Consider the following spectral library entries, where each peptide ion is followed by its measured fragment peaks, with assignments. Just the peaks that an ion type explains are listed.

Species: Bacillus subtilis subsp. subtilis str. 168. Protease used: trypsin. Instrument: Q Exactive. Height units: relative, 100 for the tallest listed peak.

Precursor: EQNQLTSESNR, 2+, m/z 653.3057
	'240.10': 42 (b(2)-18)
	'243.11': 27 (int QN)
	'258.11': 22 (b(2))
	'354.14': 23 (b(3)-18)
	'376.19': 18 (y(3))
	'482.20': 22 (b(4)-18)
	'592.27': 37 (y(5))
	'693.32': 100 (y(6))
	'806.40': 65 (y(7))
	'1048.50': 34 (y(9))
Assignment confidence: secure, 99%

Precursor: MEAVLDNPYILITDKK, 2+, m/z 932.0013
	'129.10': 15 (y(1)-18)
	'143.12': 8 (int AV-28)
	'171.11': 6 (int AV)
	'233.10': 11 (a(2))
	'261.09': 57 (b(2))
	'275.21': 10 (y(2))
	'300.16': 7 (int EAV)
	'332.13': 100 (b(3))
	'403.20': 14 (a(4))
	'431.20': 23 (b(4))
	'491.28': 11 (y(4))
	'604.37': 9 (y(5))
	'717.45': 14 (y(6))
	'1090.65': 43 (y(9))
	'1204.68': 12 (y(10))
	'1319.71': 32 (y(11))
	'1432.80': 35 (y(12))
Assignment confidence: secure, 99%

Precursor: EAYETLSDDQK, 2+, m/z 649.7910
	'102.06': 9 (a(1))
	'129.10': 8 (y(1)-18)
	'130.09': 3 (y(1)-17)
	'136.08': 100 (Y immonium)
	'147.11': 5 (y(1))
	'173.09': 18 (a(2))
	'183.08': 6 (b(2)-18)
	'201.09': 18 (b(2))
	'201.12': 3 (int LS)
	'207.11': 4 (int AY-28)
	'213.09': 4 (int ET-18)
	'231.10': 2 (int ET)
	'235.11': 2 (int AY)
	'244.09': 1 (int DQ)
	'257.16': 3 (y(2)-18)
	'258.14': 10 (y(2)-17)
	'265.12': 7 (int YE-28)
	'275.17': 14 (y(2))
	'293.11': 15 (int YE)
	'346.14': 5 (b(3)-18)
	'364.15': 3 (b(3))
	'376.15': 3 (int YET-18)
	'390.20': 5 (y(3))
	'394.16': 4 (int YET)
	'446.15': 2 (int SDDQ)
	'493.19': 1 (b(4))
	'505.23': 4 (y(4))
	'592.26': 25 (y(5))
	'705.34': 9 (y(6))
	'806.39': 22 (y(7))
	'917.42': 5 (y(8)-18)
	'935.43': 12 (y(8))
	'1098.49': 2 (y(9))
Assignment confidence: secure, 99%